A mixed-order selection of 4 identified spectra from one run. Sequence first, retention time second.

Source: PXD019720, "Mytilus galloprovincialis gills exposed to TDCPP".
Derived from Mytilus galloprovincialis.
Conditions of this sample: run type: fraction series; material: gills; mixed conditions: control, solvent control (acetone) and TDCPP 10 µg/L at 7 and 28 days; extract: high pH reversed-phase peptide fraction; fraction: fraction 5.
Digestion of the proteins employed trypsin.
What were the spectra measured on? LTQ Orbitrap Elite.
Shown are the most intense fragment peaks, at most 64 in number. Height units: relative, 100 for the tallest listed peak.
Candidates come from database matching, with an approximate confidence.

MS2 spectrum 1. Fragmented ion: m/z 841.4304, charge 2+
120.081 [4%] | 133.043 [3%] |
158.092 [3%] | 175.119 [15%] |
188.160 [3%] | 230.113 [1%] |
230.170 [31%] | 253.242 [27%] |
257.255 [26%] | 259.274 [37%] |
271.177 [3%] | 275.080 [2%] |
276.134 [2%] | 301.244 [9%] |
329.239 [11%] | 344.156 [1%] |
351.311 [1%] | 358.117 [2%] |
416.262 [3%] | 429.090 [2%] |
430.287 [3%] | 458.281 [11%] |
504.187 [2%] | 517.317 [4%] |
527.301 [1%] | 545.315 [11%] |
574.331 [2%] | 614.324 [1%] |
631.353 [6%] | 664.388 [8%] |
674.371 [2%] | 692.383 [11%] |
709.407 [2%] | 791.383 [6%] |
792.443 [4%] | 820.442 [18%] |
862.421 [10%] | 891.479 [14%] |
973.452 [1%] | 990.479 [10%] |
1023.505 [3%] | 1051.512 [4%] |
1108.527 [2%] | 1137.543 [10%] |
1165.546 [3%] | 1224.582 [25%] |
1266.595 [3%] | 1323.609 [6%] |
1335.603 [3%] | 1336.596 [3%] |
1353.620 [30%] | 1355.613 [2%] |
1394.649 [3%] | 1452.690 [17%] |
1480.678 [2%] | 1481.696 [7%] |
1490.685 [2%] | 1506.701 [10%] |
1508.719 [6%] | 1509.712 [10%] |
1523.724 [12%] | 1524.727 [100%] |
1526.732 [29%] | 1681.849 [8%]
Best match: (tmt)-VESFQAC(cam)GGTGAIR (confidence 0.99)
Peak assignments:
120.081 [4%] = imm. F | 133.043 [3%] = imm. C(cam) |
158.092 [3%] = y1-17 | 175.119 [15%] = y1 |
188.160 [3%] = unassigned | 230.113 [1%] = int. TGA |
230.170 [31%] = cleaved tag | 253.242 [27%] = unassigned |
257.255 [26%] = unassigned | 259.274 [37%] = unassigned |
271.177 [3%] = y2-17 | 275.080 [2%] = int. C(cam)GG |
276.134 [2%] = int. FQ | 301.244 [9%] = a1 |
329.239 [11%] = b1 | 344.156 [1%] = unassigned |
351.311 [1%] = unassigned | 358.117 [2%] = unassigned |
416.262 [3%] = y4 | 429.090 [2%] = unassigned |
430.287 [3%] = a2 | 458.281 [11%] = b2 |
504.187 [2%] = unassigned | 517.317 [4%] = unassigned |
527.301 [1%] = b3-18 | 545.315 [11%] = b3 |
574.331 [2%] = y6 | 614.324 [1%] = y7-17 |
631.353 [6%] = y7 | 664.388 [8%] = a4 |
674.371 [2%] = b4-18 | 692.383 [11%] = b4 |
709.407 [2%] = unassigned | 791.383 [6%] = y8 |
792.443 [4%] = a5 | 820.442 [18%] = b5 |
862.421 [10%] = y9 | 891.479 [14%] = b6 |
973.452 [1%] = y10-17 | 990.479 [10%] = y10 |
1023.505 [3%] = unassigned | 1051.512 [4%] = b7 |
1108.527 [2%] = b8 | 1137.543 [10%] = y11 |
1165.546 [3%] = b9 | 1224.582 [25%] = y12 |
1266.595 [3%] = b10 | 1323.609 [6%] = b11 |
1335.603 [3%] = y13-18 | 1336.596 [3%] = y13-17 |
1353.620 [30%] = y13 | 1355.613 [2%] = unassigned |
1394.649 [3%] = b12 | 1452.690 [17%] = unassigned |
1480.678 [2%] = unassigned | 1481.696 [7%] = unassigned |
1490.685 [2%] = unassigned | 1506.701 [10%] = unassigned |
1508.719 [6%] = unassigned | 1509.712 [10%] = unassigned |
1523.724 [12%] = unassigned | 1524.727 [100%] = unassigned |
1526.732 [29%] = unassigned | 1681.849 [8%] = parent
Elution time: 97.3 minutes

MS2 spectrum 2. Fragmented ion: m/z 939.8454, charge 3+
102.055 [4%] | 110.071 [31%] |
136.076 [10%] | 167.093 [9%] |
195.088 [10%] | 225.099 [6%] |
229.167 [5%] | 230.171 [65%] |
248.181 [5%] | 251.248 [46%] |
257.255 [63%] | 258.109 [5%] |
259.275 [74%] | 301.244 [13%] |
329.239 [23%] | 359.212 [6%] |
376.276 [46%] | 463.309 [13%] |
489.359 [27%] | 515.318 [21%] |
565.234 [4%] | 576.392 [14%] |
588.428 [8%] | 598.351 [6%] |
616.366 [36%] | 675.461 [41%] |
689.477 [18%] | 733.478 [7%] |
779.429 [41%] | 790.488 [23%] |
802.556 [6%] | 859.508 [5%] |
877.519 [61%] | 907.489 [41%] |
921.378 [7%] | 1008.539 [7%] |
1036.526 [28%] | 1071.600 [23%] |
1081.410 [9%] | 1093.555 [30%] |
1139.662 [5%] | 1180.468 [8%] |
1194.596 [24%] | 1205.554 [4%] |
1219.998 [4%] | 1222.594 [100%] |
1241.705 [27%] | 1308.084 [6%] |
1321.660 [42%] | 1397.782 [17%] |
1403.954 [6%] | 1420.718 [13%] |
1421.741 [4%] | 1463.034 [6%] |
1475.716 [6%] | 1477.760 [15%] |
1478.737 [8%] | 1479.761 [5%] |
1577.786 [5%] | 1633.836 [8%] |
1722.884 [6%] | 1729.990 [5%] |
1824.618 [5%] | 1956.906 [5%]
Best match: (tmt)-VWTYQEGEVVGVGIGHSDSVIK(tmt) (confidence 0.99)
Peak assignments:
102.055 [4%] = imm. E | 110.071 [31%] = imm. H |
136.076 [10%] = imm. Y | 167.093 [9%] = int. GH-28 |
195.088 [10%] = int. GH | 225.099 [6%] = int. HS |
229.167 [5%] = unassigned | 230.171 [65%] = cleaved tag |
248.181 [5%] = unassigned | 251.248 [46%] = unassigned |
257.255 [63%] = unassigned | 258.109 [5%] = int. QE |
259.275 [74%] = unassigned | 301.244 [13%] = a1 |
329.239 [23%] = b1 | 359.212 [6%] = unassigned |
376.276 [46%] = y1 | 463.309 [13%] = unassigned |
489.359 [27%] = y2 | 515.318 [21%] = b2 |
565.234 [4%] = unassigned | 576.392 [14%] = unassigned |
588.428 [8%] = y3 | 598.351 [6%] = b3-18 |
616.366 [36%] = b3 | 675.461 [41%] = y4 |
689.477 [18%] = unassigned | 733.478 [7%] = unassigned |
779.429 [41%] = b4 | 790.488 [23%] = y5 |
802.556 [6%] = unassigned | 859.508 [5%] = y6-18 |
877.519 [61%] = y6 | 907.489 [41%] = b5 |
921.378 [7%] = unassigned | 1008.539 [7%] = a6 |
1036.526 [28%] = b6 | 1071.600 [23%] = y8 |
1081.410 [9%] = unassigned | 1093.555 [30%] = b7 |
1139.662 [5%] = unassigned | 1180.468 [8%] = unassigned |
1194.596 [24%] = a8 | 1205.554 [4%] = unassigned |
1219.998 [4%] = unassigned | 1222.594 [100%] = b8 |
1241.705 [27%] = y10 | 1308.084 [6%] = unassigned |
1321.660 [42%] = b9 | 1397.782 [17%] = unassigned |
1403.954 [6%] = unassigned | 1420.718 [13%] = unassigned |
1421.741 [4%] = unassigned | 1463.034 [6%] = unassigned |
1475.716 [6%] = unassigned | 1477.760 [15%] = b11 |
1478.737 [8%] = unassigned | 1479.761 [5%] = unassigned |
1577.786 [5%] = unassigned | 1633.836 [8%] = b13 |
1722.884 [6%] = unassigned | 1729.990 [5%] = unassigned |
1824.618 [5%] = unassigned | 1956.906 [5%] = unassigned
Probable co-eluting peptide: (tmt)-EAESC(cam)DC(cam)VQGFQLTHSLGGGTGAGM(ox)GTLLISK(tmt)/4 at m/z 939.72, with y2 463.309, y3 576.392, y4 689.477, y5 802.556, b6 921.378, b7 1081.410
Elution time: 155.2 minutes

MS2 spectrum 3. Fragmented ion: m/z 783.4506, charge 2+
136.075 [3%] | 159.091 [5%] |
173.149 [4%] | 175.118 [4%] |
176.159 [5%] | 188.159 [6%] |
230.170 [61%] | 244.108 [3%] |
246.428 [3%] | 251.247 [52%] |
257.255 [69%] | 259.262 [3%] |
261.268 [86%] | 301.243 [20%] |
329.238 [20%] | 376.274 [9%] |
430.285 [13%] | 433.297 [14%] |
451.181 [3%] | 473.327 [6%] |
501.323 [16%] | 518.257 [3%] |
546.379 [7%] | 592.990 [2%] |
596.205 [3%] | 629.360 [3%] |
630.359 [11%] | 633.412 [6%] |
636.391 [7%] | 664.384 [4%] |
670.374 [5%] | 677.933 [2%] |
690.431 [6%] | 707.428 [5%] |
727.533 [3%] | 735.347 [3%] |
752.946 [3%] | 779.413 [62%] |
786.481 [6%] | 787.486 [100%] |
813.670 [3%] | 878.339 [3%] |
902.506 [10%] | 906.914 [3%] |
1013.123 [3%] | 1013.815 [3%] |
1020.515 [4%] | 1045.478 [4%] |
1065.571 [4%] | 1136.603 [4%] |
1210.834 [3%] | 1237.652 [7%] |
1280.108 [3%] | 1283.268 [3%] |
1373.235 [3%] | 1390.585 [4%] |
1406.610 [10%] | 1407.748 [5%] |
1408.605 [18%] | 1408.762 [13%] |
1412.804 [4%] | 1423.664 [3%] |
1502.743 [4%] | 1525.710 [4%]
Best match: (tmt)-VTAYDPGSLGK(tmt) (confidence 0.99)
Peak assignments:
136.075 [3%] = imm. Y | 159.091 [5%] = unassigned |
173.149 [4%] = unassigned | 175.118 [4%] = unassigned |
176.159 [5%] = unassigned | 188.159 [6%] = unassigned |
230.170 [61%] = cleaved tag | 244.108 [3%] = unassigned |
246.428 [3%] = unassigned | 251.247 [52%] = unassigned |
257.255 [69%] = unassigned | 259.262 [3%] = unassigned |
261.268 [86%] = unassigned | 301.243 [20%] = a1 |
329.238 [20%] = b1 | 376.274 [9%] = y1 |
430.285 [13%] = b2 | 433.297 [14%] = y2 |
451.181 [3%] = int. TAYD | 473.327 [6%] = a3 |
501.323 [16%] = b3 | 518.257 [3%] = unassigned |
546.379 [7%] = y3 | 592.990 [2%] = unassigned |
596.205 [3%] = unassigned | 629.360 [3%] = unassigned |
630.359 [11%] = unassigned | 633.412 [6%] = y4 |
636.391 [7%] = a4 | 664.384 [4%] = b4 |
670.374 [5%] = unassigned | 677.933 [2%] = unassigned |
690.431 [6%] = y5 | 707.428 [5%] = unassigned |
727.533 [3%] = unassigned | 735.347 [3%] = unassigned |
752.946 [3%] = unassigned | 779.413 [62%] = b5 |
786.481 [6%] = unassigned | 787.486 [100%] = y6 |
813.670 [3%] = unassigned | 878.339 [3%] = unassigned |
902.506 [10%] = y7 | 906.914 [3%] = unassigned |
1013.123 [3%] = unassigned | 1013.815 [3%] = unassigned |
1020.515 [4%] = b8 | 1045.478 [4%] = unassigned |
1065.571 [4%] = y8 | 1136.603 [4%] = y9 |
1210.834 [3%] = unassigned | 1237.652 [7%] = y10 |
1280.108 [3%] = unassigned | 1283.268 [3%] = unassigned |
1373.235 [3%] = unassigned | 1390.585 [4%] = unassigned |
1406.610 [10%] = unassigned | 1407.748 [5%] = unassigned |
1408.605 [18%] = unassigned | 1408.762 [13%] = unassigned |
1412.804 [4%] = unassigned | 1423.664 [3%] = unassigned |
1502.743 [4%] = unassigned | 1525.710 [4%] = unassigned
Elution time: 115.1 minutes

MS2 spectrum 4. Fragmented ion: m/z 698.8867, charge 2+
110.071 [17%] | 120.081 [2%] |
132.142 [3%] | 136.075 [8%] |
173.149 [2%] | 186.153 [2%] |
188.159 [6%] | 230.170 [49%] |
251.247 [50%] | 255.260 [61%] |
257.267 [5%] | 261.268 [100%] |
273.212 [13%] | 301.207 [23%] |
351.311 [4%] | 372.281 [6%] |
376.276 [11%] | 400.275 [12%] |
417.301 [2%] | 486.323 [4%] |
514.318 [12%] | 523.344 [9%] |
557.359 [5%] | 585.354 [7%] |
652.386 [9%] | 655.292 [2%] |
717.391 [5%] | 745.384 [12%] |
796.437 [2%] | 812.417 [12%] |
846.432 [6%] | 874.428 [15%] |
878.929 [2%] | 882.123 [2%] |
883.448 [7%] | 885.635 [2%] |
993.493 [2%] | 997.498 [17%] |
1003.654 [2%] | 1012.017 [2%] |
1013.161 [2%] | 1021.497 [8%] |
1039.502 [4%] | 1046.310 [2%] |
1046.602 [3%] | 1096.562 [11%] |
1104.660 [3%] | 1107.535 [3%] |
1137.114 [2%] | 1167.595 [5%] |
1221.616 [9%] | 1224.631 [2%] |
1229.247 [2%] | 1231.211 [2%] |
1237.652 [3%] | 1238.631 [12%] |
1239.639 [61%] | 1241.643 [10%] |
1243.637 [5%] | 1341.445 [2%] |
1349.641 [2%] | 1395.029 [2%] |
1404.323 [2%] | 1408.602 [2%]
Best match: (tmt)-AVNAC(cam)EFK(tmt) (confidence 0.99)
Peak assignments:
110.071 [17%] = unassigned | 120.081 [2%] = imm. F |
132.142 [3%] = unassigned | 136.075 [8%] = unassigned |
173.149 [2%] = unassigned | 186.153 [2%] = unassigned |
188.159 [6%] = unassigned | 230.170 [49%] = cleaved tag |
251.247 [50%] = unassigned | 255.260 [61%] = unassigned |
257.267 [5%] = unassigned | 261.268 [100%] = unassigned |
273.212 [13%] = a1 | 301.207 [23%] = b1 |
351.311 [4%] = unassigned | 372.281 [6%] = a2 |
376.276 [11%] = y1 | 400.275 [12%] = b2 |
417.301 [2%] = unassigned | 486.323 [4%] = a3 |
514.318 [12%] = b3 | 523.344 [9%] = y2 |
557.359 [5%] = a4 | 585.354 [7%] = b4 |
652.386 [9%] = y3 | 655.292 [2%] = unassigned |
717.391 [5%] = a5 | 745.384 [12%] = b5 |
796.437 [2%] = unassigned | 812.417 [12%] = y4 |
846.432 [6%] = a6 | 874.428 [15%] = b6 |
878.929 [2%] = unassigned | 882.123 [2%] = unassigned |
883.448 [7%] = y5 | 885.635 [2%] = unassigned |
993.493 [2%] = unassigned | 997.498 [17%] = y6 |
1003.654 [2%] = unassigned | 1012.017 [2%] = unassigned |
1013.161 [2%] = unassigned | 1021.497 [8%] = b7 |
1039.502 [4%] = unassigned | 1046.310 [2%] = unassigned |
1046.602 [3%] = unassigned | 1096.562 [11%] = y7 |
1104.660 [3%] = unassigned | 1107.535 [3%] = unassigned |
1137.114 [2%] = unassigned | 1167.595 [5%] = unassigned |
1221.616 [9%] = unassigned | 1224.631 [2%] = unassigned |
1229.247 [2%] = unassigned | 1231.211 [2%] = unassigned |
1237.652 [3%] = unassigned | 1238.631 [12%] = unassigned |
1239.639 [61%] = unassigned | 1241.643 [10%] = unassigned |
1243.637 [5%] = unassigned | 1341.445 [2%] = unassigned |
1349.641 [2%] = unassigned | 1395.029 [2%] = unassigned |
1404.323 [2%] = unassigned | 1408.602 [2%] = unassigned
Elution time: 93.3 minutes